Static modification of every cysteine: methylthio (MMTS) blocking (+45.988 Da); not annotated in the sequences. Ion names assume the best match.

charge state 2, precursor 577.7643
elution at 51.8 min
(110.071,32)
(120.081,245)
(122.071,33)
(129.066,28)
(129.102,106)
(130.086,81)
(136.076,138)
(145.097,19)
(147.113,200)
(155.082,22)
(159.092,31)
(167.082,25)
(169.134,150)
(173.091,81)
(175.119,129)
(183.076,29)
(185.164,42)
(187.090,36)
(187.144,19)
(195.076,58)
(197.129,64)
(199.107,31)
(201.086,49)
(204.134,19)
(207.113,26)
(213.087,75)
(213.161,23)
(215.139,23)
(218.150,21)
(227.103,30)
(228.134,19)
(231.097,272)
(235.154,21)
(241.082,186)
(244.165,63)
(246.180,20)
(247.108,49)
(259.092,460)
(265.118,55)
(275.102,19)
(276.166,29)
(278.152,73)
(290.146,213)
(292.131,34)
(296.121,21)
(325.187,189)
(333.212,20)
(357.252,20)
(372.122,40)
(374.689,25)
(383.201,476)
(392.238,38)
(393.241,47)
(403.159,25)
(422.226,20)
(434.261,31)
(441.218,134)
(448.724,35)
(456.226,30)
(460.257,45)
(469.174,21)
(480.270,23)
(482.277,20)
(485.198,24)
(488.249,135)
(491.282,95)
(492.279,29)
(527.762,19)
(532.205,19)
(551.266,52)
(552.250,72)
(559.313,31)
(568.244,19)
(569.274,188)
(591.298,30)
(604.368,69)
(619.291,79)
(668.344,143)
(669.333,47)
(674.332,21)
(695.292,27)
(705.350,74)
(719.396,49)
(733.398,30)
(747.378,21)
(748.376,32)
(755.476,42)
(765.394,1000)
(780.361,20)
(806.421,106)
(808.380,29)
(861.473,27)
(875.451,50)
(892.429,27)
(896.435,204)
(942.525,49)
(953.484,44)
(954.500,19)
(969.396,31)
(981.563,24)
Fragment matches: y(1)-H2O (129.102) | y(1)-NH3 (130.086) | immonium Y (136.076) | y(1) (147.113) | int PV-CO (169.134) | int PV (197.129) | int VQ (228.134) | a(2) (231.097) | b(2)-H2O (241.082) | b(2) (259.092) | y(2) (278.152) | int QY (292.131) | int PVQ (325.187) | b(3)-H2O (372.122) | y(6)-NH3²⁺ (374.689) | y(6)²⁺ (383.201) | y(3) (441.218) | y(7)²⁺ (448.724) | int MPVQ (456.226) | b(4)-H2O (469.174) | int PVQY (488.249) | y(4)-H2O (551.266) | y(4)-NH3 (552.250) | b(5)-H2O (568.244) | y(4) (569.274) | int PVQYM (619.291) | y(5) (668.344) | y(6)-NH3 (748.376) | y(6) (765.394) | y(7) (896.435)
Top hit: EEMPVQYMK (very high)
PTMs: none; Calculated monoisotopic mass: 1153.5148 Da; Mass error: -0.6 ppm; Explained intensity: 61%; Bonds covered: 7 of 8; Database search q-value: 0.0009; Taxon: Rattus norvegicus; Measured neutral mass: 1153.514 Da; Order not shown by the fragments: none

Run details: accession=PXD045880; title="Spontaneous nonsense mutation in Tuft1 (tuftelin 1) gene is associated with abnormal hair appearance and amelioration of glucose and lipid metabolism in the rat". Species sampled: Rattus norvegicus. The sample: strain: BXH6 recombinant inbred; material: liver; genotype: wild type. The peptides come from proteins digested with trypsin. MS2 spectra: HCD, acquired on Orbitrap Exploris 480.